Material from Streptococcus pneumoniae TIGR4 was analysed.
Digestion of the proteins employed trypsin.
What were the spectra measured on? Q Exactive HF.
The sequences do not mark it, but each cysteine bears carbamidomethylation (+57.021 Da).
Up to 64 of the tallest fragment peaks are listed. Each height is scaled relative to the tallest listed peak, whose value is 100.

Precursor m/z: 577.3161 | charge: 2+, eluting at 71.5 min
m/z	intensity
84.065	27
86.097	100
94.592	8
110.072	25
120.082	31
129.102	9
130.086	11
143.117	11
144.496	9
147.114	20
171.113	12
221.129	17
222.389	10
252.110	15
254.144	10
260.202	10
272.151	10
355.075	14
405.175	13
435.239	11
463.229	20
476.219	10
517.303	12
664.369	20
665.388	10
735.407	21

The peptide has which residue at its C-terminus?
Lysine, i.e. K.

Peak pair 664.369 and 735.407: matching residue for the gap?
Gap of 71.038 observed, consistent with residue mass 71.037 for alanine (A).

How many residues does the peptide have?
The peptide has 11 residues.

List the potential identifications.
IGTFAFADAIK [99%]

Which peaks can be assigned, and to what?
m/z 86.097: L/I immonium
m/z 120.082: F immonium
m/z 129.102: y1-H2O
m/z 130.086: y1-NH3
m/z 143.117: a2
m/z 147.114: y1
m/z 171.113: b2
m/z 260.202: y2
m/z 517.303: y5
m/z 664.369: y6
m/z 735.407: y7